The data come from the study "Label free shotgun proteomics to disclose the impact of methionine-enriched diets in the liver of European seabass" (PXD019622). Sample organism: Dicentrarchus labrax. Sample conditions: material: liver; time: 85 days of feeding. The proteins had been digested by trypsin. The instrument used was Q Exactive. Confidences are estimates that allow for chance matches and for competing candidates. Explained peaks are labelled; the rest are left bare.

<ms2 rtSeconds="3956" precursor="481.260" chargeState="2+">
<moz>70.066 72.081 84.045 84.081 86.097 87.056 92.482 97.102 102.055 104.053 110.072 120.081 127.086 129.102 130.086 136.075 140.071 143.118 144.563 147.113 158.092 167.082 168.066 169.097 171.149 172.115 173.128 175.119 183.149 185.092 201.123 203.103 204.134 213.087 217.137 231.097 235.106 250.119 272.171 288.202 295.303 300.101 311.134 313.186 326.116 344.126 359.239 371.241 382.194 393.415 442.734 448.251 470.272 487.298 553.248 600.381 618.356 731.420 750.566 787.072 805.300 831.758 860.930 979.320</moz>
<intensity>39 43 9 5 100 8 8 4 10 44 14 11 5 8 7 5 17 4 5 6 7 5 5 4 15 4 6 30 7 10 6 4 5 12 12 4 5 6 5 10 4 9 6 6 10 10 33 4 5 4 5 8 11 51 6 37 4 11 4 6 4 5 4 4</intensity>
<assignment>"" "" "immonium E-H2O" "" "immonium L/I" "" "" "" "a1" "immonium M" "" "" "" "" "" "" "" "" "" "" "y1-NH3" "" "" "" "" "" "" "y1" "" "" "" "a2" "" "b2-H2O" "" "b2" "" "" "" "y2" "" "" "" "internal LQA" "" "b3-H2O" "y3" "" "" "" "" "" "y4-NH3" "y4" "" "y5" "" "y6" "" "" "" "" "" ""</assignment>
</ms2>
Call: ETMLQALR [0.99]
Backbone bonds with an ion: 6 of 7 | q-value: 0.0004 | Taxon: Dicentrarchus labrax | Neutral mass: 960.505 Da | Order not shown by the fragments: E1-T2